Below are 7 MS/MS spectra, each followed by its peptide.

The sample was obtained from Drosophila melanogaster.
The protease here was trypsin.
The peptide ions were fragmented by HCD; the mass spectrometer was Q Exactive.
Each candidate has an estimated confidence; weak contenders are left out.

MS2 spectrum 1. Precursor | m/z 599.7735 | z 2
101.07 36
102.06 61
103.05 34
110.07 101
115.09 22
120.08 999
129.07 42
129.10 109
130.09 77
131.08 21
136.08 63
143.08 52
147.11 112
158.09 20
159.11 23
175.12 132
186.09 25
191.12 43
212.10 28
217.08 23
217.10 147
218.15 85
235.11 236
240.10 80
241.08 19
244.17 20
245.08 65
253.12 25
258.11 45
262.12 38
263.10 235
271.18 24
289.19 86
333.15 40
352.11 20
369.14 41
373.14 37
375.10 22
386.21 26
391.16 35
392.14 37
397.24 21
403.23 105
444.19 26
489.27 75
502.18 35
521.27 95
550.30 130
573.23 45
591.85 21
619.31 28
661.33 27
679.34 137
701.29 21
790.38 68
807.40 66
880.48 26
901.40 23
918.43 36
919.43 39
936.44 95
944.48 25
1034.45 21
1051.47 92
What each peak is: 147.11 is y1 | 218.15 is y2 | 289.19 is y3 | 403.23 is y4 | 550.30 is y5 | 679.34 is y6 | 807.40 is y7 | 936.44 is y8 | 1051.47 is y9 | 263.10 is b2 | 392.14 is b3 | 129.10 is y1-H2O | 130.09 is y1-NH3 | 271.18 is y3-H2O | 386.21 is y4-NH3 | 661.33 is y6-H2O | 790.38 is y7-NH3 | 918.43 is y8-H2O | 1034.45 is y9-NH3 | 235.11 is a2 | 115.09 is int AA-CO | 143.08 is int AA | 158.09 is int NA-CO | 186.09 is int NA | 217.08 is int DE-CO | 240.10 is int EQ-H2O | 245.08 is int DE | 258.11 is int EQ | 262.12 is int FN | 333.15 is int FNA | 391.16 is int EFN | 502.18 is int DEQE | 101.07 is imm Q | 102.06 is imm E | 120.08 is imm F | 919.43 is y8-H2O isotope
Suggested sequence: FDEQEFNAAK 99%
Modified residues: none
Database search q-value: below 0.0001

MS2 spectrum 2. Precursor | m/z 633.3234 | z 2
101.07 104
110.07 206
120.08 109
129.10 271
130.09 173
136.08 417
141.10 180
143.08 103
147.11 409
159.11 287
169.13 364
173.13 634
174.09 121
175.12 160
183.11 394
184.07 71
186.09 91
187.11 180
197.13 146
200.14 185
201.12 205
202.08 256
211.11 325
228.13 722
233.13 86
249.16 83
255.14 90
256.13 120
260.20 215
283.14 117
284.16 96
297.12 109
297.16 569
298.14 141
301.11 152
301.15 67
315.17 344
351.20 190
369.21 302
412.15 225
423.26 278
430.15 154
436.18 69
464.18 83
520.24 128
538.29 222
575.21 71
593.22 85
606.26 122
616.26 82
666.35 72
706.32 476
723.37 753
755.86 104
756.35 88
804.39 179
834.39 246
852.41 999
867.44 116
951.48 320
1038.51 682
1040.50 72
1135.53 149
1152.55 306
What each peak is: 147.11 is y1 | 260.20 is y2 | 423.26 is y3 | 538.29 is y4 | 666.35 is y5 | 723.37 is y6 | 852.41 is y7 | 951.48 is y8 | 1038.51 is y9 | 1152.55 is y10 | 228.13 is b2 | 315.17 is b3 | 129.10 is y1-H2O | 130.09 is y1-NH3 | 834.39 is y7-H2O | 1135.53 is y10-NH3 | 211.11 is b2-NH3 | 297.16 is b3-H2O | 298.14 is b3-NH3 | 200.14 is a2 | 159.11 is int SV-CO | 174.09 is int NS-CO | 184.07 is int NS-H2O | 186.09 is int GQ | 187.11 is int SV | 202.08 is int NS | 283.14 is int NSV-H2O | 301.11 is int GQD | 301.15 is int NSV | 464.18 is int GQDY | 520.24 is int QDYL | 101.07 is imm Q | 136.08 is imm Y
Suggested sequence: INSVEGQDYLK 99%
Modified residues: none
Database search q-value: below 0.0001

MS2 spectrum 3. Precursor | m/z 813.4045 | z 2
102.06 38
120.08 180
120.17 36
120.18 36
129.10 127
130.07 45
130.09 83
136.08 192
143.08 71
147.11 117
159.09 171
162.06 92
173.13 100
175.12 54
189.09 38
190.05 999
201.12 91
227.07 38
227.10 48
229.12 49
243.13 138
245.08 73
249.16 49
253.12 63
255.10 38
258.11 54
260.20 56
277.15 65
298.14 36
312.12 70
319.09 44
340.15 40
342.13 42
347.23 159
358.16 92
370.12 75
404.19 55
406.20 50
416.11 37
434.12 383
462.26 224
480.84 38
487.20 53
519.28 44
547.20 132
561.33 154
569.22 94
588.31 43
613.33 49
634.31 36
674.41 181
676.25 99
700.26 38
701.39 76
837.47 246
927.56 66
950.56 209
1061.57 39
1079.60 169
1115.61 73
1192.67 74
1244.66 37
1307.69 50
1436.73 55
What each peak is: 147.11 is y1 | 260.20 is y2 | 347.23 is y3 | 462.26 is y4 | 561.33 is y5 | 674.41 is y6 | 837.47 is y7 | 950.56 is y8 | 1079.60 is y9 | 1192.67 is y10 | 1307.69 is y11 | 190.05 is b1 | 319.09 is b2 | 434.12 is b3 | 547.20 is b4 | 676.25 is b5 | 129.10 is y1-H2O | 130.09 is y1-NH3 | 255.10 is b2-CH4SO | 370.12 is b3-CH4SO | 416.11 is b3-H2O | 162.06 is a1 | 173.13 is int SL-CO | 201.12 is int SL | 227.07 is int ED-H2O | 229.12 is int DL | 243.13 is int LE | 245.08 is int ED | 249.16 is int LY-CO | 277.15 is int LY | 340.15 is int EDL-H2O | 358.16 is int EDL | 406.20 is int ELY | 487.20 is int EDLE | 519.28 is int LELY | 102.06 is imm E | 136.08 is imm Y
Suggested sequence: [Acetyl]-M[Oxidation]EDLELYLVDSLK 99%
Modified residues: acetylation on the N-terminus and oxidation on M1
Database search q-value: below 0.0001

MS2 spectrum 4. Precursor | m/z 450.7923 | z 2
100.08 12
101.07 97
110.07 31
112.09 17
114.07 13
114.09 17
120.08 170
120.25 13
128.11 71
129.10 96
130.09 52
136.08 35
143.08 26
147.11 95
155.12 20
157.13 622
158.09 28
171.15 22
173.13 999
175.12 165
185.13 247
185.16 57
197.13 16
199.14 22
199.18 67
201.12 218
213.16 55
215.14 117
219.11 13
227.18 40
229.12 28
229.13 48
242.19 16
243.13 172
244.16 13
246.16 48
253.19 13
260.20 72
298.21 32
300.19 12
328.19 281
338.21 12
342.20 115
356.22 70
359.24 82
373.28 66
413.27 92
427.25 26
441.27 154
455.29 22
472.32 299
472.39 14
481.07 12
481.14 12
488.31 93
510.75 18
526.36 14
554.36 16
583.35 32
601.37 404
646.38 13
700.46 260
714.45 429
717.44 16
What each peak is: 147.11 is y1 | 260.20 is y2 | 373.28 is y3 | 488.31 is y4 | 700.46 is y6 | 201.12 is b2 | 300.19 is b3 | 413.27 is b4 | 129.10 is y1-H2O | 130.09 is y1-NH3 | 242.19 is y2-H2O | 173.13 is a2 | 328.19 is int VID | 342.20 is int IDL | 427.25 is int VVID | 441.27 is int VIDL
Suggested sequence: TVVIDLIK 99%
Modified residues: none
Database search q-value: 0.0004

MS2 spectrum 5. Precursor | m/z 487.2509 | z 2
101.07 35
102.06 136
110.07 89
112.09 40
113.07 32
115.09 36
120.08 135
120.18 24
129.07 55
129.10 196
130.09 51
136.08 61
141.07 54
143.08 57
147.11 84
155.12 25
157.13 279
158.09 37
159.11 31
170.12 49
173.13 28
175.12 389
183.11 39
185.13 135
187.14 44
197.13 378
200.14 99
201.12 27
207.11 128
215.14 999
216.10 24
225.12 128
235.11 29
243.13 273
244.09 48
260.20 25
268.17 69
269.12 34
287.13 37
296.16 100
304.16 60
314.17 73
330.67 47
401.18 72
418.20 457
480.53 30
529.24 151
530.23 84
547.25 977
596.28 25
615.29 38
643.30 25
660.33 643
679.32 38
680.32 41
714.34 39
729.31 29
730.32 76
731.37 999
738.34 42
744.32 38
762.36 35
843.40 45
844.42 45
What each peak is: 175.12 is y1 | 304.16 is y2 | 418.20 is y3 | 547.25 is y4 | 660.33 is y5 | 330.67 is y5++ | 731.37 is y6 | 243.13 is b2 | 314.17 is b3 | 158.09 is y1-NH3 | 287.13 is y2-NH3 | 401.18 is y3-NH3 | 529.24 is y4-H2O | 643.30 is y5-NH3 | 714.34 is y6-NH3 | 225.12 is b2-H2O | 296.16 is b3-H2O | 102.06 is a1 | 215.14 is a2 | 157.13 is int LA-CO | 185.13 is int LA | 216.10 is int EN-CO | 244.09 is int EN | 112.09 is imm R-NH3
Suggested sequence: ELALENER 99%
Modified residues: none
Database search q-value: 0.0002

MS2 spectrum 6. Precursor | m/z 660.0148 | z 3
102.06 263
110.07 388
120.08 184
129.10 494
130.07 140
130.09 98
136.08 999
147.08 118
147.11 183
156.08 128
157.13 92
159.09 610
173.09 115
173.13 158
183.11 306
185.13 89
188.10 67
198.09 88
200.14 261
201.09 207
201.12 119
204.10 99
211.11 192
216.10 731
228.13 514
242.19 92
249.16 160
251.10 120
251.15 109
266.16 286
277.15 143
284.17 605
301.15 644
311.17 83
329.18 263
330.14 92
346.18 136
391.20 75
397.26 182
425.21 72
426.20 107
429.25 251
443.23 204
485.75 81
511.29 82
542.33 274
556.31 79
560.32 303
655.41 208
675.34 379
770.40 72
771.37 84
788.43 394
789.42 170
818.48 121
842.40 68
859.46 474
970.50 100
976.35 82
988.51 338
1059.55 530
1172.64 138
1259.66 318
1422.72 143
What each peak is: 147.11 is y1 | 284.17 is y2 | 397.26 is y3 | 560.32 is y4 | 675.34 is y5 | 788.43 is y6 | 859.46 is y7 | 988.51 is y8 | 1059.55 is y9 | 1172.64 is y10 | 1259.66 is y11 | 1422.72 is y12 | 228.13 is b2 | 329.18 is b3 | 443.23 is b4 | 556.31 is b5 | 129.10 is y1-H2O | 130.09 is y1-NH3 | 266.16 is y2-H2O | 970.50 is y8-H2O | 485.75 is y8-H2O++ | 211.11 is b2-NH3 | 311.17 is b3-H2O | 425.21 is b4-H2O | 426.20 is b4-NH3 | 200.14 is a2 | 157.13 is int LA-CO | 173.09 is int AE-CO | 173.13 is int SL-CO | 183.11 is int SL-H2O | 185.13 is int LA | 188.10 is int NT-CO | 198.09 is int NT-H2O | 201.09 is int AE | 201.12 is int SL | 216.10 is int NT | 249.16 is int LY-CO | 251.10 is int YS | 251.15 is int LH | 277.15 is int LY | 330.14 is int NTN | 391.20 is int NLY | 102.06 is imm E | 110.07 is imm H | 136.08 is imm Y
Suggested sequence: INTNLYSLAEALDYLHK 99%
Modified residues: none
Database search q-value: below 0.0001

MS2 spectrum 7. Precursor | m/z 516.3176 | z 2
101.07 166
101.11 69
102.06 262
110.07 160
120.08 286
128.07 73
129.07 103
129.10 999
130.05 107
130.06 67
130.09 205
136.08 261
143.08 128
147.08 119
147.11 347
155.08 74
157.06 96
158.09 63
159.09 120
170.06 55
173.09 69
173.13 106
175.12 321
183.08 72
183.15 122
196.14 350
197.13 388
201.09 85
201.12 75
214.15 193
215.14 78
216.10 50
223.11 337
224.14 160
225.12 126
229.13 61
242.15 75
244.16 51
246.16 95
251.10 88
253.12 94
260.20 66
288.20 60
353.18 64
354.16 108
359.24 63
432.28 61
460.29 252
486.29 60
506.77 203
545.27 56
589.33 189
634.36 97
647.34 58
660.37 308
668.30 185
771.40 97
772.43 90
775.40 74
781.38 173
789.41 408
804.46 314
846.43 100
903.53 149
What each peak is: 147.11 is y1 | 260.20 is y2 | 432.28 is y4 | 634.36 is y6 | 804.46 is y8 | 903.53 is y9 | 129.10 is y1-H2O | 130.09 is y1-NH3 | 101.11 is a1
Suggested sequence: KVGIAMTAIK 90%
Modified residues: none
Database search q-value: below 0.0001